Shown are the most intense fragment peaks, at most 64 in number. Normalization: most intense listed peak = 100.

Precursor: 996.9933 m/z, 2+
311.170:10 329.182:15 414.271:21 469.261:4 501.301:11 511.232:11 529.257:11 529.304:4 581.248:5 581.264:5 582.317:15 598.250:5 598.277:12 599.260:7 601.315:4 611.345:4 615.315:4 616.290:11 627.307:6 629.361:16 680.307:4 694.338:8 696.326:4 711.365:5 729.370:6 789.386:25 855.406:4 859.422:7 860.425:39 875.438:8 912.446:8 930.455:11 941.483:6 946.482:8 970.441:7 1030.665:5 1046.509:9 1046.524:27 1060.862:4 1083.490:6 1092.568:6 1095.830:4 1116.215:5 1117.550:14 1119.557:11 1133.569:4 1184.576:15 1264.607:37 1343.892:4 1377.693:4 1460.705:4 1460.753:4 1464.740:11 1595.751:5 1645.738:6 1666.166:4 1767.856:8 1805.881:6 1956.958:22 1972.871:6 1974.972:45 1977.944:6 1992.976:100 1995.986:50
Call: QSLAESLFAWAC[Carbamidomethyl]QSPLGK
Confidence: 0.99
Modified residues: carbamidomethylation on C12; Elemental formula: C89H137N23O27S; Theoretical neutral mass: 1991.9775 Da; Precursor error: -2.7 ppm; Intensity explained: 51%; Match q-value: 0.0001; Observed mass: 1991.972 Da; Residues whose order the peaks leave open: Q1-L3, A4-E5, P15-K18
Fragment annotation:
m/z 414.271: y4
m/z 501.301: y5
m/z 629.361: y6
m/z 789.386: y7
m/z 860.425: y8
m/z 1046.509: y9
m/z 1117.550: y10
m/z 1264.607: y11
m/z 1377.693: y12
m/z 1464.740: y13
m/z 329.182: b3
m/z 529.257: b5
m/z 616.290: b6
m/z 729.370: b7
m/z 1133.569: b10
m/z 611.345: y6-H2O
m/z 311.170: b3-H2O
m/z 598.277: b6-H2O
m/z 599.260: b6-NH3
m/z 711.365: b7-H2O
m/z 859.422: b8-NH3
m/z 930.455: b9-NH3
m/z 1992.976: p

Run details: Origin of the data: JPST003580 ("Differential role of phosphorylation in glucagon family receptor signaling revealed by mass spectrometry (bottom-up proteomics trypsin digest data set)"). Derived from Homo sapiens. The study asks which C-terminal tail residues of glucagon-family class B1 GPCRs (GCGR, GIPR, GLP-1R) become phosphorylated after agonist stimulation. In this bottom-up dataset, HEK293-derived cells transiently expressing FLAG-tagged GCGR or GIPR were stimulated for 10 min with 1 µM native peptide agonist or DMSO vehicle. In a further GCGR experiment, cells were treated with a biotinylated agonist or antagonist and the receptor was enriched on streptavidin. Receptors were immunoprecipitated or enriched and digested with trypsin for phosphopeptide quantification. The digestion used trypsin.